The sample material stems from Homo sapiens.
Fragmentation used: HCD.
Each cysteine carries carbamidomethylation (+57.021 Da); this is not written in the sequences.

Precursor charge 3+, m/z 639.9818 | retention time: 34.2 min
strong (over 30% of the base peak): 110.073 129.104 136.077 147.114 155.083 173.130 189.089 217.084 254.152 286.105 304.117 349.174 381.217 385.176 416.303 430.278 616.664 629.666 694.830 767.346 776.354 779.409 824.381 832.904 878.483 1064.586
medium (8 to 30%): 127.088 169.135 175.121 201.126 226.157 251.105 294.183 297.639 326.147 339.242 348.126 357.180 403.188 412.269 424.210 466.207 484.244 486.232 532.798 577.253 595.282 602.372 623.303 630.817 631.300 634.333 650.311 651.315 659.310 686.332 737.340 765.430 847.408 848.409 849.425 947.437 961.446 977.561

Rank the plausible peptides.
GPVIYAQLDHSGGHHSDK, 0.99

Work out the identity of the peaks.
776.354 [y(14)(2+)], 832.904 [y(15)(2+)], 155.083 [b(2)], 129.104 [y(1)-18], 694.830 [y(13)(2+)], 254.152 [b(3)], 136.077 [immonium Y], 110.073 [immonium H], 824.381 [y(8)], 147.114 [y(1)], 767.346 [y(14)-18(2+)], 349.174 [y(3)], 127.088 [a(2)], 659.310 [y(12)(2+)], 486.232 [y(4)], 357.180 [internal QLD], 737.340 [y(7)], 226.157 [a(3)], 623.303 [y(5)], 650.311 [y(12)-18(2+)], 961.446 [y(9)], 595.282 [y(11)(2+)]

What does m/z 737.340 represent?
The ion observed at m/z 737.340 is y(7). It represents the last 7 residues (GGHHSDK), charge 1+.